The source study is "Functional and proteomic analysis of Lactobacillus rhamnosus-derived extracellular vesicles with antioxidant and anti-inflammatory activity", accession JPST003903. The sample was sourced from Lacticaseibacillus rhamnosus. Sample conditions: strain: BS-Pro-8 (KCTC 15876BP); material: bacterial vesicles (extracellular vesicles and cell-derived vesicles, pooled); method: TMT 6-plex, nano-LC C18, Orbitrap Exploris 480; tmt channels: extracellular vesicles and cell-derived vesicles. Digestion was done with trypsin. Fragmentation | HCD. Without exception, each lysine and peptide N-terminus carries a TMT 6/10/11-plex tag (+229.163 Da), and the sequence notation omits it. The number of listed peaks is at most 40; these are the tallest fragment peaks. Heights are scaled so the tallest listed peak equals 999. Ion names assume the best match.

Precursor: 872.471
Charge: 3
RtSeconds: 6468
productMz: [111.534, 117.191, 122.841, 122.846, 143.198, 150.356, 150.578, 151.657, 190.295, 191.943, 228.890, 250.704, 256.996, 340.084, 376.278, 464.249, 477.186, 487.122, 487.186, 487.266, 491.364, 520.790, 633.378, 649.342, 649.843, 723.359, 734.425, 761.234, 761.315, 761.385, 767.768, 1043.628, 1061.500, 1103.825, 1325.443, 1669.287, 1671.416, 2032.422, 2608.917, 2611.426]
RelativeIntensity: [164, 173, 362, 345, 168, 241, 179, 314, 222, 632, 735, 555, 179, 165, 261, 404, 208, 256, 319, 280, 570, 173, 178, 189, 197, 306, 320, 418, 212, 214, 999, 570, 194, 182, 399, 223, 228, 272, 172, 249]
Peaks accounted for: 376.278 [y1 +K] | 633.378 [y4 +AAD] | 734.425 [y5 +T] | 1043.628 [y8 +PLV] | 464.249 [b6^2] | 520.790 [b7^2 +L] | 649.342 [b9^2 +EQ] | 649.843 [b9^2 isotope]
Proposed sequence: FVHANELEQM(+15.99)QPLVTAADK
Assignment confidence: good
PTMs: oxidation on M10
Molecular formula: C110[13C]8H189N27[15N]2O35S
Calculated monoisotopic mass: 2614.3831 Da
Cleavages seen: 7 of 18
Source protein: Glucose-6-phosphate isomerase (pgi, A0A807RKA1)
Protein positions: 14-32
Observed mass: 2614.391 Da
Residues whose order the peaks leave open: F1-E6, E8-Q9, M10-Q11, P12-V14, A16-D18